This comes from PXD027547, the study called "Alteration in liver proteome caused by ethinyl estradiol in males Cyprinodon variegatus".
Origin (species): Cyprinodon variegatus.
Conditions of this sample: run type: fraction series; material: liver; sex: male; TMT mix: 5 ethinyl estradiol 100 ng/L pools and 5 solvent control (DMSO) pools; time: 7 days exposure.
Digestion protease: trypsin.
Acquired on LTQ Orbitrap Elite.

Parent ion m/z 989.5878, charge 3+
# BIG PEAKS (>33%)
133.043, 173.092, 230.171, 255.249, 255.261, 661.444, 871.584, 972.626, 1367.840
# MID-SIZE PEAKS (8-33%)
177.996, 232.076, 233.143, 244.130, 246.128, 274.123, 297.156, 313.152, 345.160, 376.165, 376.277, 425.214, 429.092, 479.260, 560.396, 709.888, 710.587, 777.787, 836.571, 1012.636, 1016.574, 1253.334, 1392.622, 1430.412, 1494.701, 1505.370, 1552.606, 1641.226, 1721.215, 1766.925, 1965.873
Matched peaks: 376.277: y1+ +K[TMT6plex]; 560.396: y3+ +AL; 661.444: y4+ +T; 871.584: y6+ +PL; 972.626: y7+ +T; 1367.840: y11+; 173.092: b2+ +TA; 244.130: b3+ +A; 297.156: internal PAQ; 345.160: internal AC[Carbamidomethyl]L; 133.043: C(cam) immonium; 230.171: cleaved tag
Leading candidate: TAAC[Carbamidomethyl]LAAGNTVVLK[TMT6plex]PAQVTPLTALK[TMT6plex] - very likely, 90%
Modifications: carbamidomethylation on C4, a TMT 6/10/11-plex tag on K14 and a TMT 6/10/11-plex tag on K25
Molecular formula: C127[13C]8H234N32[15N]2O37S
Calculated monoisotopic mass: 2965.7404 Da
Precursor mass error: +0.4 ppm
Explained intensity: 45%
Bonds covered: 8 of 24
Protein match: Aldehyde dehydrogenase domain-containing protein (A0A3Q2FSW7)
Species: Cyprinodon variegatus
Measured neutral mass: 2965.742 Da
Residues whose order the peaks leave open: T1-A2, C4-K14, P15-V18, P20-L21, A23-L24